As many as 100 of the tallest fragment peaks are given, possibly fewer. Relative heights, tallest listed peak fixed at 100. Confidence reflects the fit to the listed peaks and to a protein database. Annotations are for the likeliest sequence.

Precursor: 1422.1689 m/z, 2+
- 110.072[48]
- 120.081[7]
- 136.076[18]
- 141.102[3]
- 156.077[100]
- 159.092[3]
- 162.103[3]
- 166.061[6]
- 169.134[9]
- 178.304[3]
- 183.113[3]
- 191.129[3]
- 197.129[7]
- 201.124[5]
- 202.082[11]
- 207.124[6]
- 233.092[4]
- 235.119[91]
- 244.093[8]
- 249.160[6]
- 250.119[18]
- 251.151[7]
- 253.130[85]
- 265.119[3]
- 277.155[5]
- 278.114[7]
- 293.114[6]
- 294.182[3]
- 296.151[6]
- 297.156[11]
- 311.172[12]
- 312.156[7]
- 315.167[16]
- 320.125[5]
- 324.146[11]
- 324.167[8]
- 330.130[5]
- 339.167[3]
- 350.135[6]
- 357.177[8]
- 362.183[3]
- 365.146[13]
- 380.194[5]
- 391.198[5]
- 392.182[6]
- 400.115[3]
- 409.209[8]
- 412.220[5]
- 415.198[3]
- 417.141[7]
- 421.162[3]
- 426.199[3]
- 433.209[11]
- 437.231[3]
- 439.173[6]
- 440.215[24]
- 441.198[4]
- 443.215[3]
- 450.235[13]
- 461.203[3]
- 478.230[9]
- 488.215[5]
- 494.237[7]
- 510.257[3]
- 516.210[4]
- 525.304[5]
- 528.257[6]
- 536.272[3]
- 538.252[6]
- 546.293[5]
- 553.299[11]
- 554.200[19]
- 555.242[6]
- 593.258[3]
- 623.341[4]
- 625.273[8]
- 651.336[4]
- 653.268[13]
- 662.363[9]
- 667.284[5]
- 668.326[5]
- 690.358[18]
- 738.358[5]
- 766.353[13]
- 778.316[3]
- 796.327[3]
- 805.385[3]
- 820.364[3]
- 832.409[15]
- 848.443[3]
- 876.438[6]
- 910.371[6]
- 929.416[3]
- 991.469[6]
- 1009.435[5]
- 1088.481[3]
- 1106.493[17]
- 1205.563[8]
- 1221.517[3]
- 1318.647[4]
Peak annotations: 156.077 is y1, 253.130 is y2, 324.167 is y3, 528.257 is y5, 820.364 is y7, 201.124 is b2, 315.167 is b3, 478.230 is b4, 235.119 is y2-H2O, 183.113 is b2-H2O, 297.156 is b3-H2O, 461.203 is b4-NH3, 450.235 is a4, 311.172 is internal-PVN, 312.156 is internal-DPV, 330.130 is internal-DDV, 339.167 is internal-NEL-H2O, 350.135 is internal-YEG, 357.177 is internal-NEL, 362.183 is internal-ELH-H2O, 365.146 is internal-SNY, 380.194 is internal-ELH, 391.198 is internal-NYL, 392.182 is internal-YLD, 417.141 is internal-WDD, 426.199 is internal-DPVN, 437.231 is internal-LHW, 439.173 is internal-HWD, 440.215 is internal-PVNE, 443.215 is internal-DDVI, 494.237 is internal-NELH, 516.210 is internal-WDDV, 553.299 is internal-PVNEL, 554.200 is internal-HWDD, 690.358 is internal-PVNELH, 110.072 is immonium H, 120.081 is immonium F, 136.076 is immonium Y, 159.092 is immonium W
Suggested sequence: LSNYLDPVNELHWDDVIYEGFAPH, probability 0.30 or anything else, probability 0.70

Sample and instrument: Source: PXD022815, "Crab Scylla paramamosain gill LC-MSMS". The specimen is from Scylla paramamosain. Protease: trypsin. Fragmentation by HCD; spectra measured on Orbitrap Fusion Lumos.